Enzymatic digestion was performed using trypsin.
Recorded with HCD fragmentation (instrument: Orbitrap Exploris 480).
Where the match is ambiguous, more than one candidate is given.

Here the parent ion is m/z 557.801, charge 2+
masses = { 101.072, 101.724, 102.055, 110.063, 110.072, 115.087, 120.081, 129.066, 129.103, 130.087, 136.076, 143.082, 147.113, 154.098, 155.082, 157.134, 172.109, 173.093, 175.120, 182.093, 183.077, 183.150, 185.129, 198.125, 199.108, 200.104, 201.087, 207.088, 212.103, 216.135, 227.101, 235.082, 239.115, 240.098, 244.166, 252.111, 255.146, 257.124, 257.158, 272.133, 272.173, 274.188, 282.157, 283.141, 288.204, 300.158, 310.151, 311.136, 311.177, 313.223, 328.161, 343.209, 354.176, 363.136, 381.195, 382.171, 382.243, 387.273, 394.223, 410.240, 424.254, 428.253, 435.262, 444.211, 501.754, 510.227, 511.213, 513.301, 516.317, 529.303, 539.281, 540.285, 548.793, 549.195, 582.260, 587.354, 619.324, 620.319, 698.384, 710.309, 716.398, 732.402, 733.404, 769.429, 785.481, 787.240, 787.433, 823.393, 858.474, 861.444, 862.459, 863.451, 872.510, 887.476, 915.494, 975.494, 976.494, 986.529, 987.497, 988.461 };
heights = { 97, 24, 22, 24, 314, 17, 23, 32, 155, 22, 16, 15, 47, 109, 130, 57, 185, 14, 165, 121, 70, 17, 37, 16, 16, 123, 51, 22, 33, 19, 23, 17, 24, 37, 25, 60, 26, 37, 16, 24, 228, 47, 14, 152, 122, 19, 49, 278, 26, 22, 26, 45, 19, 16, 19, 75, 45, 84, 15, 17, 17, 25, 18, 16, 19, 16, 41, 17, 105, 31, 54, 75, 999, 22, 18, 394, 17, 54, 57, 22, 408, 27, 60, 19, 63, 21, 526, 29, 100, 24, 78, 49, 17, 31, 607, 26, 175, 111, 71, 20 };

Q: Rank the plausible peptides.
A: QAGAAEAELVR
Confidence: 99%

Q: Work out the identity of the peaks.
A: y1 at 175.120; y2 at 274.188; y3 at 387.273; y4 at 516.317; y5 at 587.354; y6 at 716.398; y7 at 787.433; y7++ at 394.223; y8 at 858.474; y9 at 915.494; y10 at 986.529; b2 at 200.104; b3 at 257.124; b4 at 328.161; y6-H2O at 698.384; y7-H2O at 769.429; b2-H2O at 182.093; b2-NH3 at 183.077; b3-H2O at 239.115; b3-NH3 at 240.098; b4-H2O at 310.151; b4-NH3 at 311.136; b5-NH3 at 382.171; b6-NH3 at 511.213; b7-NH3 at 582.260; b8-H2O at 710.309; b9-H2O at 823.393; a1 at 101.072; a2 at 172.109; precursor-H2O++ at 548.793; internal AA-CO at 115.087; internal AG at 129.066; internal AA at 143.082; internal AE-CO at 173.093; internal AE at 201.087; imm(E) at 102.055